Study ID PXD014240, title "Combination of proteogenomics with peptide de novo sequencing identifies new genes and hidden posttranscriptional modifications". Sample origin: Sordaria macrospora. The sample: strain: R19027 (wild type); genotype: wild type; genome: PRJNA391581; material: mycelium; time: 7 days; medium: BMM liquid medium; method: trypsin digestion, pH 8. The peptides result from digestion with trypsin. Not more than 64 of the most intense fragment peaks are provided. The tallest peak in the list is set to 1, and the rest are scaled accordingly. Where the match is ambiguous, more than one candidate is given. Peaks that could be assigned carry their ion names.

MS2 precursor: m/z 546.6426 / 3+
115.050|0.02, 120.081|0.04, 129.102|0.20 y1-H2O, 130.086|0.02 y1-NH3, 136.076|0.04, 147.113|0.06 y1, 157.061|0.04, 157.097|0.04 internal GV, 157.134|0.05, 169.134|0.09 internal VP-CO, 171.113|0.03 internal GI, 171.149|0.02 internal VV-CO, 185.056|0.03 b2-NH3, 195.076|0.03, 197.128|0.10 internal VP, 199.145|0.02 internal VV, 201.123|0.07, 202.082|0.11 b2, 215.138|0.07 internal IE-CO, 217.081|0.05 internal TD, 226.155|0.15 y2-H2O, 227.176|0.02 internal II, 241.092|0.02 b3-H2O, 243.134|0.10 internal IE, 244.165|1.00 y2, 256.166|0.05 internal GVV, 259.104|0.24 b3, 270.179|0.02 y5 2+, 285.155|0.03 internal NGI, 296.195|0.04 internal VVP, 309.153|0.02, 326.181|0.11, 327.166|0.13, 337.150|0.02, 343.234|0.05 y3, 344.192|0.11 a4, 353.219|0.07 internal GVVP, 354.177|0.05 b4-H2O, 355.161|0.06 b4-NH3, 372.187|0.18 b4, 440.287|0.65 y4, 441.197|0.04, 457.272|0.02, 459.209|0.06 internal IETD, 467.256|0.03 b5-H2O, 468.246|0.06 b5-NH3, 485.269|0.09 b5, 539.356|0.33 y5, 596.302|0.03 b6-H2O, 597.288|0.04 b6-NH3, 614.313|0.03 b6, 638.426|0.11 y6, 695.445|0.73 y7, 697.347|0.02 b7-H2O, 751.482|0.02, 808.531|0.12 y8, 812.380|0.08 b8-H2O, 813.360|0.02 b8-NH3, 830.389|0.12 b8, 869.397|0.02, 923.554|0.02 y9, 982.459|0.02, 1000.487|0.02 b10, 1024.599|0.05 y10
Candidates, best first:
- SNGIIETDLGVVPVPK | 0.99
Chemical formula: C73H124N18O24
Calculated mass: 1636.9036 Da
Share of listed intensity explained: 89%
Bonds covered: 14 of 15
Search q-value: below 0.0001
Protein: 5'-deoxynucleotidase (SMACR_01136, A0A8S8ZU13)
Protein's organism: Sordaria macrospora
Neutral mass: 1636.906 Da
Order taken from the database: S1-N2